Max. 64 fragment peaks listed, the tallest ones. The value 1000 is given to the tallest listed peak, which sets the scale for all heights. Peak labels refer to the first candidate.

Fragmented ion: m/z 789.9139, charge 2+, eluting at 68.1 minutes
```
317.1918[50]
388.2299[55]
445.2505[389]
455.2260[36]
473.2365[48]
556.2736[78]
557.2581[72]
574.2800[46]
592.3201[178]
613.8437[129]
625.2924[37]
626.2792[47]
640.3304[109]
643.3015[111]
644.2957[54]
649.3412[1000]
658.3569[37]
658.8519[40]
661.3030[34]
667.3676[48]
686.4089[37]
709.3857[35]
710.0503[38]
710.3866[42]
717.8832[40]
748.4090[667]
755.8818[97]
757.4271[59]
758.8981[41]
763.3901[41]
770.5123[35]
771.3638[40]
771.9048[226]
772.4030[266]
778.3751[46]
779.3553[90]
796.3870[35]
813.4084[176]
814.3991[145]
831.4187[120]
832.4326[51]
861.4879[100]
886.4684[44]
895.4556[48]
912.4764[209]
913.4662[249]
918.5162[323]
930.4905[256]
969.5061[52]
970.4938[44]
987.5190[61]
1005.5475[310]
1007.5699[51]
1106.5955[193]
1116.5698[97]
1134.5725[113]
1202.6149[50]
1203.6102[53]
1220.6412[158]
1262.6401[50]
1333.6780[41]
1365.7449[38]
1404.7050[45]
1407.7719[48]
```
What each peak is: y(3) at 317.1918 | y(4) at 388.2299 | y(5) at 445.2505 | b(5)-H2O at 455.2260 | b(5) at 473.2365 | b(6)-H2O at 556.2736 | b(6)-NH3 at 557.2581 | b(6) at 574.2800 | y(6) at 592.3201 | b(7)-H2O at 643.3015 | b(7)-NH3 at 644.2957 | y(7) at 649.3412 | y(14)-H2O²⁺ at 658.3569 | y(14)-NH3²⁺ at 658.8519 | b(7) at 661.3030 | y(14)²⁺ at 667.3676 | y(15)-NH3²⁺ at 709.3857 | y(15)²⁺ at 717.8832 | y(8) at 748.4090 | b(9)-H2O at 813.4084 | b(9)-NH3 at 814.3991 | b(9) at 831.4187 | y(9) at 861.4879 | b(10)-H2O at 912.4764 | b(10)-NH3 at 913.4662 | y(10) at 918.5162 | b(10) at 930.4905 | b(11)-H2O at 969.5061 | b(11)-NH3 at 970.4938 | b(11) at 987.5190 | y(11) at 1005.5475 | y(12) at 1106.5955 | b(12)-H2O at 1116.5698 | b(12) at 1134.5725 | y(13)-H2O at 1202.6149 | y(13)-NH3 at 1203.6102 | y(13) at 1220.6412 | b(14) at 1262.6401 | b(15) at 1333.6780 | b(16) at 1404.7050
Peptide call: SGTLNTSGIVGFGAAAR
ID confidence: 0.99
Competing matches: nothing close
Formula: C67H111N21O23 | Error: -1.8 ppm | Backbone bonds with an ion: 15 of 16 | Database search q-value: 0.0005 | Neutral mass: 1577.813 Da | Residues whose order the peaks leave open: S1-G2

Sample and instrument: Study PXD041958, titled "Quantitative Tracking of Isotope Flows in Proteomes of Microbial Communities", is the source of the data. Conditions of this sample: organism: acid mine drainage microbial community; material: biofilm; time: time point 0; setting: laboratory bioreactor, 40 °C, aerobic. Enzymatic digestion was performed using trypsin. Instrument used: LTQ Orbitrap Velos. Fragmentation used: CID.